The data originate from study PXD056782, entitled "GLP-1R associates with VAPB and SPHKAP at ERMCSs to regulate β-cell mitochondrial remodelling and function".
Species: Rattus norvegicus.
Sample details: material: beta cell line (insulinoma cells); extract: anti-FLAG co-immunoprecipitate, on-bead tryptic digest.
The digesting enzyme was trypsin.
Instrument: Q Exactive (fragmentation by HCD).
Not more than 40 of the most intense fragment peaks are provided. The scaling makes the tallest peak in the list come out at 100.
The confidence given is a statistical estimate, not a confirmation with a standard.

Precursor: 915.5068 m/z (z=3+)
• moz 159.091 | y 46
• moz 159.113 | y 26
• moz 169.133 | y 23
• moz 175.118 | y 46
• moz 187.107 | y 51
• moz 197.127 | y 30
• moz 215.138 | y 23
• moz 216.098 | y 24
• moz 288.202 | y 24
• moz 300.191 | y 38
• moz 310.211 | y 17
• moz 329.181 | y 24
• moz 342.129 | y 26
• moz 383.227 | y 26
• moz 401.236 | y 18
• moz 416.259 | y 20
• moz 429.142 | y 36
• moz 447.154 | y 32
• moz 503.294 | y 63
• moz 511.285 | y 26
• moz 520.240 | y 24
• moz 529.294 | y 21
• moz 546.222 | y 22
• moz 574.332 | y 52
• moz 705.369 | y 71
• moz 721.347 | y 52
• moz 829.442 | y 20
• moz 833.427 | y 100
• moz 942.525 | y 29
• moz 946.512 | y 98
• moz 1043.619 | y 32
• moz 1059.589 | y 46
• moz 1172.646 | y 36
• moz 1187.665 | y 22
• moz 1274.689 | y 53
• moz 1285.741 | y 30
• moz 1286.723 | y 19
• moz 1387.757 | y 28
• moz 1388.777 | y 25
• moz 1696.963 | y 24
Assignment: SVLTQPTAYSPVLISQLIQMASQLR - 99%
Modifications: none
Elemental formula: C122H206N32O37S
Explained intensity: 74%
Precursor neutral mass: 2743.499 Da
Order taken from the database: S1-V2, P6-S10, P11-L13
Fragment matches:
• moz 159.091 | y 46 | ion ?
• moz 159.113 | y 26 | ion a2
• moz 169.133 | y 23 | ion int PV-CO
• moz 175.118 | y 46 | ion y1
• moz 187.107 | y 51 | ion b2
• moz 197.127 | y 30 | ion int PV
• moz 215.138 | y 23 | ion int LT
• moz 216.098 | y 24 | ion int SQ
• moz 288.202 | y 24 | ion y2
• moz 300.191 | y 38 | ion b3
• moz 310.211 | y 17 | ion int PVL
• moz 329.181 | y 24 | ion int ISQ
• moz 342.129 | y 26 | ion ?
• moz 383.227 | y 26 | ion b4-H2O
• moz 401.236 | y 18 | ion b4
• moz 416.259 | y 20 | ion y3
• moz 429.142 | y 36 | ion ?
• moz 447.154 | y 32 | ion ?
• moz 503.294 | y 63 | ion y4
• moz 511.285 | y 26 | ion b5-H2O
• moz 520.240 | y 24 | ion int PTAYS
• moz 529.294 | y 21 | ion b5
• moz 546.222 | y 22 | ion ?
• moz 574.332 | y 52 | ion y5
• moz 705.369 | y 71 | ion y6
• moz 721.347 | y 52 | ion ?
• moz 829.442 | y 20 | ion ?
• moz 833.427 | y 100 | ion y7
• moz 942.525 | y 29 | ion ?
• moz 946.512 | y 98 | ion y8
• moz 1043.619 | y 32 | ion ?
• moz 1059.589 | y 46 | ion y9
• moz 1172.646 | y 36 | ion y21 2+
• moz 1187.665 | y 22 | ion y10
• moz 1274.689 | y 53 | ion y11
• moz 1285.741 | y 30 | ion ?
• moz 1286.723 | y 19 | ion ?
• moz 1387.757 | y 28 | ion y12
• moz 1388.777 | y 25 | ion ?
• moz 1696.963 | y 24 | ion y15